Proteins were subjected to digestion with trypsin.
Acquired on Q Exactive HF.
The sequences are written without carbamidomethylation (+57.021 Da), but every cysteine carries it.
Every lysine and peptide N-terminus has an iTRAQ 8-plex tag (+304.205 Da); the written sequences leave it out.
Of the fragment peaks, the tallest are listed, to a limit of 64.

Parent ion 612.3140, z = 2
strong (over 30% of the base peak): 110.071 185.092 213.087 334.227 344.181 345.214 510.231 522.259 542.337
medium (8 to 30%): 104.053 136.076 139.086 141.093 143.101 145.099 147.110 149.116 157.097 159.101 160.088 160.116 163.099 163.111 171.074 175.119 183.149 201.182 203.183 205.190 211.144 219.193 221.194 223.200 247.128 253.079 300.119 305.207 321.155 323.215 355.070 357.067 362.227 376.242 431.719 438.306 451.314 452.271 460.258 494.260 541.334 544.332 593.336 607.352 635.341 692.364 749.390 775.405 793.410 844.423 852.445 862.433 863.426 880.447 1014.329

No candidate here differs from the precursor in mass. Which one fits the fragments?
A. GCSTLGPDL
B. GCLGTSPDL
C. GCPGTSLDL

GCLGTSPDL, labeled B. b and y ions that find a matching peak: 5 for A, 8 for B and 3 for C.

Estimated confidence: confident, 99%
Matched peaks: y_2 247.128, cleaved tag 305.207, y_3 344.181, b_1 362.227, a_2 494.260, b_2 522.259, a_3 607.352, b_3 635.341, b_4 692.364, b_5-H2O 775.405, b_5 793.410, a_6 852.445, b_6-H2O 862.433, b_6 880.447